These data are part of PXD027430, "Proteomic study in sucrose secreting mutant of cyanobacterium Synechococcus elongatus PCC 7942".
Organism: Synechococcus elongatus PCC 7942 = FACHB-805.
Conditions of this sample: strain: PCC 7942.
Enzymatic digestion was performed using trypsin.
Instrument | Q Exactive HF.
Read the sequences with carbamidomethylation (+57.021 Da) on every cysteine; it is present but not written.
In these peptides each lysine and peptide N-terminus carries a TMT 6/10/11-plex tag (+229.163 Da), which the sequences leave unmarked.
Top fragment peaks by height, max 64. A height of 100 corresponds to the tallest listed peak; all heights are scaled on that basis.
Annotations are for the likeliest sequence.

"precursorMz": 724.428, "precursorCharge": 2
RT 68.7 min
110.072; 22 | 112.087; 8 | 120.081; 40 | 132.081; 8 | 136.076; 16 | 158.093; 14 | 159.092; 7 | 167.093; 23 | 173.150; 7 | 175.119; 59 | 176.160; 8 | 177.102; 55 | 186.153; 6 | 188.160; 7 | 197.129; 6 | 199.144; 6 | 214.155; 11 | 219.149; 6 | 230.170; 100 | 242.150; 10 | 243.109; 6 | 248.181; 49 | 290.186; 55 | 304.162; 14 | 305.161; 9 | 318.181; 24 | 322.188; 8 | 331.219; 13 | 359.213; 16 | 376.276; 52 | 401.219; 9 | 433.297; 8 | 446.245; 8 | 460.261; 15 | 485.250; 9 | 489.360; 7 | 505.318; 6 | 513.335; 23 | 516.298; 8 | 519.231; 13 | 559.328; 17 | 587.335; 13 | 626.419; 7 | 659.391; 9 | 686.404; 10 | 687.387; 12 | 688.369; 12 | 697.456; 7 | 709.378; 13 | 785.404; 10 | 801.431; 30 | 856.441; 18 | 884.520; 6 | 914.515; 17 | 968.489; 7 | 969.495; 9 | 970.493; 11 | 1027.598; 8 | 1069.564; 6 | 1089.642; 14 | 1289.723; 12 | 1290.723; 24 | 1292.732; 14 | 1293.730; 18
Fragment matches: 175.119 y1, 322.188 y2, 1089.642 y9, 359.213 b1, 460.261 b2, 559.328 b3, 687.387 b4, 801.431 b5, 914.515 b6, 1027.598 b7, 158.093 y1-NH3, 305.161 y2-NH3, 331.219 a1, 659.391 a4, 112.087 imm R-NH3, 120.081 imm F, 230.170 intact tag
Call: ETVQNLLVFR [99%]
Protein match: Glucose-6-phosphate 1-dehydrogenase (zwf, P29686); Location: 203-212; Organism: Synechococcus elongatus; Measured neutral mass: 1446.841 Da